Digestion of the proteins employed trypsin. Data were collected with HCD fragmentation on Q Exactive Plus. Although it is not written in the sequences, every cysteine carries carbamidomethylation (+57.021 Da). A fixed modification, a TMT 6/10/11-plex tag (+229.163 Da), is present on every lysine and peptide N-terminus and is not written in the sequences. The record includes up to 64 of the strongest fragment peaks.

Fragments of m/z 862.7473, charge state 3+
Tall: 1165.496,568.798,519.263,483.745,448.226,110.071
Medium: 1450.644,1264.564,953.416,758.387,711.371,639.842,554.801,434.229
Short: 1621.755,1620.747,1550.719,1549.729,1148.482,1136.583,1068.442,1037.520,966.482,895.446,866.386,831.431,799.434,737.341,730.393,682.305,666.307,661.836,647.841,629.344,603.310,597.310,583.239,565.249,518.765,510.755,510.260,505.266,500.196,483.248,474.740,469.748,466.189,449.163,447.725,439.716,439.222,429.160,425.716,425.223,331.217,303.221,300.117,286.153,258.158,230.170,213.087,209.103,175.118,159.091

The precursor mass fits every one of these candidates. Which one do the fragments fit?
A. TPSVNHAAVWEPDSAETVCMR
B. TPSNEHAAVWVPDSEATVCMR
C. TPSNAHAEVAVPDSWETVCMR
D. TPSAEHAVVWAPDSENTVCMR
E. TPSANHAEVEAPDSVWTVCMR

Pick B, TPSNEHAAVWVPDSEATVCMR.

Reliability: 99%
Identified fragments:
110.07 → imm(H)
159.09 → imm(W)
175.12 → y1
209.10 → HA internal
213.09 → PD internal
230.17 → intact tag
258.16 → VW-CO internal
286.15 → VW internal
300.12 → PDS internal
303.22 → a1
331.22 → b1
429.16 → PDSE internal
439.22 → b6-H2O^2+
439.72 → b6-NH3^2+
448.23 → b6^2+
449.16 → y3-NH3
466.19 → y3
474.74 → b7-H2O^2+
483.75 → b7^2+
500.20 → PDSEA internal
510.26 → b8-H2O^2+
510.76 → b8-NH3^2+
519.26 → b8^2+
568.80 → b9^2+
629.34 → b4
661.84 → b10^2+
666.31 → y5
711.37 → b11^2+
730.39 → a5
737.34 → y6
758.39 → b5
866.39 → y7
895.45 → b6
953.42 → y8
966.48 → b7
1037.52 → b8
1068.44 → y9
1136.58 → b9
1165.50 → y10
1264.56 → y11
1450.64 → y12
1620.75 → y14
1621.76 → y14 M+1